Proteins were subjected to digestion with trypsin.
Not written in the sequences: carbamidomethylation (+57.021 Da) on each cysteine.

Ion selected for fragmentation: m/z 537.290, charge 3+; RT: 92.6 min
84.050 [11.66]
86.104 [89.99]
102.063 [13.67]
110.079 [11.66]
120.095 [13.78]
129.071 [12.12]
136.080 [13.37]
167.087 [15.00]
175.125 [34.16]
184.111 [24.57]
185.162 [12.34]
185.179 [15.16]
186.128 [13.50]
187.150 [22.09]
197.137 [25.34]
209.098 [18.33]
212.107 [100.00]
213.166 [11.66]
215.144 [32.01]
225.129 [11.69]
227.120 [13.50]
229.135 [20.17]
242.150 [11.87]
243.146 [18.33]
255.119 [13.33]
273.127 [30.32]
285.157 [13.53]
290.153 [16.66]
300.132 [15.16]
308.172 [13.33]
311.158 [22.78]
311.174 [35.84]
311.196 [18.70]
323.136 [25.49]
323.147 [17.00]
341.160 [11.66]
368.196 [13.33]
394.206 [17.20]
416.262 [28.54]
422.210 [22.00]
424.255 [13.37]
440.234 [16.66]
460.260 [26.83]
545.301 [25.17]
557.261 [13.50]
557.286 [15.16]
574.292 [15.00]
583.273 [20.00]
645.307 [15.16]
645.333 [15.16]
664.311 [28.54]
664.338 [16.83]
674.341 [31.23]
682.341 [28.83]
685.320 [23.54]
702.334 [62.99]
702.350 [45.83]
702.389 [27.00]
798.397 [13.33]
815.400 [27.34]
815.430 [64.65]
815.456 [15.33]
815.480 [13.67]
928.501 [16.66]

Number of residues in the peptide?
15 amino acid residues.

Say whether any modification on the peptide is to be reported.
No, there is none to report.

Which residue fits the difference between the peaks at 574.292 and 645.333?
The gap is 71.041, which matches alanine (A), residue mass 71.037.

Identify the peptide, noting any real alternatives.
ELEPNVILGANGIDR (prob. 99%)

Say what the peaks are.
y1+ at 175.125; a2+ at 215.144; b2-H2O+ at 225.129; internal LGA at 242.150; y2-NH3+ at 273.127; internal NGI at 285.157; y2+ at 290.153; internal GANG at 300.132; internal PNV at 311.174; internal PNVI at 424.255; y4+ at 460.260; y5-NH3+ at 557.261; y5+ at 574.292; b5+ at 583.273; y6+ at 645.333; b6-H2O+ at 664.338; b6+ at 682.341; y7-NH3+ at 685.320; y7+ at 702.350; y8-NH3+ at 798.397; y8+ at 815.430; y9+ at 928.501

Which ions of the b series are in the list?
b5 and b6.